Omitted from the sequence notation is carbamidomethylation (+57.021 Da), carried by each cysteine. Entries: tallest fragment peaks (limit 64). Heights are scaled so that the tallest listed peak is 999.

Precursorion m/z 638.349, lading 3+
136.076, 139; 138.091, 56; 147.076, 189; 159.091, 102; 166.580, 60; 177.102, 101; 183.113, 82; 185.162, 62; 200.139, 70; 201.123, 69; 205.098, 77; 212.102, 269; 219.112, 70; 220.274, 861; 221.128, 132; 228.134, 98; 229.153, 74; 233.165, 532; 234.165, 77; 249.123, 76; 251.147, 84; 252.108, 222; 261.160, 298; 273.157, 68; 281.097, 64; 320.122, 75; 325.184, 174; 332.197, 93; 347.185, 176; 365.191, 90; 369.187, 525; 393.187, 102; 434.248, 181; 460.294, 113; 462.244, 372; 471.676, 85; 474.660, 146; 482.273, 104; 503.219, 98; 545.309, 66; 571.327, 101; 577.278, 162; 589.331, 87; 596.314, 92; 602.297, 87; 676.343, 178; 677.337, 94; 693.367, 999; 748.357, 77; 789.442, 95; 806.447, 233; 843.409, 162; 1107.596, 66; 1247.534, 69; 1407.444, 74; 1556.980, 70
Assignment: FLAGVTFASGGVLPNIHNV
Match probability: 0.90
Chemical formula: C89H137N23O24
Share of listed intensity explained: 48%
Bonds covered: 8 of 18
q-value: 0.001
From protein: Histone H2A (P40282)
Neutral mass: 1912.025 Da
Termini: one end was not made by the enzyme
Order not shown by the fragments: F1-L2, G4-T6, F7-V12, H17-V19
Fragment annotation:
| m/z | ion |
|---|---|
| 369.187 | y3 |
| 482.273 | y4 |
| 596.314 | y5 |
| 693.367 | y6 |
| 347.185 | y6^2 |
| 806.447 | y7 |
| 261.160 | b2 |
| 332.197 | b3 |
| 589.331 | b6 |
| 1107.596 | b12 |
| 676.343 | y6-NH3 |
| 571.327 | b6-H2O |
| 789.442 | b8-H2O |
| 233.165 | a2 |
| 228.134 | int. AGV |
| 325.184 | int. LPN |
| 365.191 | int. NIH |
| 462.244 | int. PNIH |

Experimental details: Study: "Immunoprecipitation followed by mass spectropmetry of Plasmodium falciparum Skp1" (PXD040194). The biological source of the sample is Plasmodium falciparum 3D7. Peptides were produced with trypsin as the protease. Instrument used: Q Exactive HF. Fragmentation used: HCD.